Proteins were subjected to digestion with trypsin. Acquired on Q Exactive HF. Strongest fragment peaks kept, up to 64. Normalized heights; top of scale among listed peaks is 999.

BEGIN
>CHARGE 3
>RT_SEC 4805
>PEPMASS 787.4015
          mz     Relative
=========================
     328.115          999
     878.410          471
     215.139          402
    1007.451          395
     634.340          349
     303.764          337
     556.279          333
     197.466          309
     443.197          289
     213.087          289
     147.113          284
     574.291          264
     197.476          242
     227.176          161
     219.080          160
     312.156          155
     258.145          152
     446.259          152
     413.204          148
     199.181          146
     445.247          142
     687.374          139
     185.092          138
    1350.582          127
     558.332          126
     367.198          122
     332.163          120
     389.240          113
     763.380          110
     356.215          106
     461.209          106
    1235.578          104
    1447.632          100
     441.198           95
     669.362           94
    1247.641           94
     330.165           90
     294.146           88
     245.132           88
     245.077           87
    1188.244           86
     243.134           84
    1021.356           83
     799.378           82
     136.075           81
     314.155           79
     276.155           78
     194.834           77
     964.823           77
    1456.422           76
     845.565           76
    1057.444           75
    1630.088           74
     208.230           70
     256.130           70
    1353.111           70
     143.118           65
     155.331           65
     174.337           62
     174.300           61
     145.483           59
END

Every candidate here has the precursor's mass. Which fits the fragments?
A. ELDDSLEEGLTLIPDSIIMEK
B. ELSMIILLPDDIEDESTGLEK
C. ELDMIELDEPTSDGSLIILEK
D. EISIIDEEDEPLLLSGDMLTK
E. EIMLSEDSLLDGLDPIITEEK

B fits best. Ion types: b and y; matched: 3 for A, 15 for B, 4 for C, 3 for D and 4 for E.

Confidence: firm
Assigned peaks: {"147.113": "y1", "185.092": "internal PD-28", "199.181": "internal II-28", "213.087": "internal PD", "215.139": "a2", "219.080": "internal SM", "227.176": "internal II", "243.134": "b2", "245.077": "internal ED", "245.132": "internal MI", "258.145": "y2-18", "276.155": "y2", "312.156": "b3-18", "314.155": "internal LSM-18", "328.115": "internal PDD", "330.165": "b3", "332.163": "internal LSM", "389.240": "y3", "441.198": "internal LPDD", "443.197": "b4-18", "445.247": "internal LSMI", "446.259": "y4", "461.209": "b4", "556.279": "b5-18", "574.291": "b5", "634.340": "y6", "669.362": "b6-18", "687.374": "b6", "763.380": "y7", "878.410": "y8", "1007.451": "y9", "1350.582": "y12", "1447.632": "y13"}